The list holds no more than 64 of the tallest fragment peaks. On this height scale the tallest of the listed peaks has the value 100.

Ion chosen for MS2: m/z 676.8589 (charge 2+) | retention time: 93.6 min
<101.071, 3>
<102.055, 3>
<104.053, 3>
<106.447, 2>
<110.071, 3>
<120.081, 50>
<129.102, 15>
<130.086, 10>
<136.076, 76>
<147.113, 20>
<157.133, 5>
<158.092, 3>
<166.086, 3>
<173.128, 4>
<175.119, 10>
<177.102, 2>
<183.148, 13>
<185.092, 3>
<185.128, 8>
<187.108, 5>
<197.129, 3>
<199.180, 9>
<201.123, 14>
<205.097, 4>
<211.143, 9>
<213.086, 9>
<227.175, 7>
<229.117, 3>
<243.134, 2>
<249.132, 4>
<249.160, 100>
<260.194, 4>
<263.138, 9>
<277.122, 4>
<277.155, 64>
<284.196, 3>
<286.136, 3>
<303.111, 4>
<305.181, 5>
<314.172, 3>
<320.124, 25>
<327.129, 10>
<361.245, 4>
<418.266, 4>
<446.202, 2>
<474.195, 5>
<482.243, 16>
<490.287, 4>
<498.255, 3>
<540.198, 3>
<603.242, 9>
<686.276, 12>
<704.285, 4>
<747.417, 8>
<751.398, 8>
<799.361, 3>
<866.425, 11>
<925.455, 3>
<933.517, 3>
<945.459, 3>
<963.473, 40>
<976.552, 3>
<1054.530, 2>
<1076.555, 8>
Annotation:
immonium E: 102.055
immonium F: 120.081
y1-H2O: 129.102
y1-NH3: 130.086
immonium Y: 136.076
y1: 147.113
int. LP-CO: 183.148
int. PD-CO: 185.092
int. LL-CO: 199.180
int. LP: 211.143
int. PD: 213.086
int. LL: 227.175
a2: 249.160
y2: 260.194
int. FE: 277.122
b2: 277.155
int. PDN: 327.129
y3: 361.245
int. PDNF: 474.195
y8++: 482.243
y4: 490.287
int. PDNFE: 603.242
int. PDNFET: 704.285
y6: 751.398
y7: 866.425
y8-H2O: 945.459
y8: 963.473
y9: 1076.555
Proposed peptides:
  YLLPDNFETIK: very strong
Precursor error: +0.6 ppm | Explained intensity: 74% | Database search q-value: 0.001 | Precursor neutral mass: 1351.703 Da

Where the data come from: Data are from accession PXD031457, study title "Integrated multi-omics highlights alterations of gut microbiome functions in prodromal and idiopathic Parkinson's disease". Fecal proteins reduced (DTT), alkylated (iodoacetamide), SP3 bead clean-up, trypsin digestion, two peptide elution fractions; nanoLC on Acclaim PepMap C18 coupled via TriVersa NanoMate to Q Exactive HF, full MS 350-1550 m/z at 120,000 resolution, label-free. Experimental condition: organism: human gut metagenome; material: feces. The peptides come from proteins digested with trypsin. The mass spectrometer was Q Exactive HF.